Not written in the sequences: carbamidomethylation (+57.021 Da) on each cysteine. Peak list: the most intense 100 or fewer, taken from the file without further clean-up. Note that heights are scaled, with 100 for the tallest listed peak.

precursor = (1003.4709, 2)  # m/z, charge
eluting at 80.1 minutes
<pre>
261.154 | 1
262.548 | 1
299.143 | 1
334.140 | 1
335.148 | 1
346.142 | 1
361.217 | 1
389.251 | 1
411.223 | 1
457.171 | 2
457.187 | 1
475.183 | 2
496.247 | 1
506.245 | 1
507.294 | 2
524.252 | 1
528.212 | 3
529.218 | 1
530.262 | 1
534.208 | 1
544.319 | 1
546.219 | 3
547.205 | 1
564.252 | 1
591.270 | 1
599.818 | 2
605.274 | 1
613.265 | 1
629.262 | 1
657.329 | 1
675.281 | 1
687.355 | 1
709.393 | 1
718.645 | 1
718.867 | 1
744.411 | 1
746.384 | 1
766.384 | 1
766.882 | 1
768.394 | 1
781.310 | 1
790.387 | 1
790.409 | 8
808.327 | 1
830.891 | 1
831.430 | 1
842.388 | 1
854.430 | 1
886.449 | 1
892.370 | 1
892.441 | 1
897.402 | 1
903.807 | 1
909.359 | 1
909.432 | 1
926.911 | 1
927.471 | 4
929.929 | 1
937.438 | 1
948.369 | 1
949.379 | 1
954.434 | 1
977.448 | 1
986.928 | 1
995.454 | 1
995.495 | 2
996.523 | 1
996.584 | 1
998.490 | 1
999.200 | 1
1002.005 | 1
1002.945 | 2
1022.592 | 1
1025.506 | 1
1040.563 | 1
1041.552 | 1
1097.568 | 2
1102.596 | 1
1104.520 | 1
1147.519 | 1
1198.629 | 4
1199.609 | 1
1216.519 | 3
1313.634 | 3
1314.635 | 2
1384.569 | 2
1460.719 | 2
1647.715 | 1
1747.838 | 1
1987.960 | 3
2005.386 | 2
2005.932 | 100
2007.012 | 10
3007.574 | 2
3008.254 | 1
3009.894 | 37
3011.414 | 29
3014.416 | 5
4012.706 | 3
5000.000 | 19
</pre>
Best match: [Gln->pyro-Glu]-QFSEAFDTGLHPADFVNK (prob. 0.99)
Elemental formula: C92H128N22O29 | Calculated mass: 2004.9218 Da | Error: +2.7 ppm | Explained intensity: 51% | Cleavages seen: 12 of 17 | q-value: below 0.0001
Fragment matches: 261.154 is y2 | 346.142 is b3 | 457.171 is b4-H2O | 475.183 is b4 | 507.294 is y4 | 528.212 is b5-H2O | 529.218 is b5-H2O iso1 | 546.219 is b5 | 599.818 is y11^2 | 657.329 is y12^2 | 675.281 is b6-H2O | 766.384 is y14^2 | 766.882 is y14^2 iso1 | 790.409 is y7 | 808.327 is b7 | 830.891 is y15^2 | 909.359 is b8 | 927.471 is y8 | 948.369 is b9-H2O | 1040.563 is y9 | 1097.568 is y10 | 1198.629 is y11 | 1216.519 is b11 | 1313.634 is y12 | 1314.635 is y12 iso1 | 1460.719 is y13 | 1747.838 is y16 | 2005.932 is parent

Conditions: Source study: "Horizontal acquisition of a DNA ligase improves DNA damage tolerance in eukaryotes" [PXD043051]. The biological material was derived from Adineta vaga. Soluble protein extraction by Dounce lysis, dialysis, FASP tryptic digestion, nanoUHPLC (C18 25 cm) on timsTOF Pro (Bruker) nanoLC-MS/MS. Conditions of this sample: material: whole animal soluble protein extract. Protein digestion was performed with trypsin. Note that the instrument was timsTOF Pro.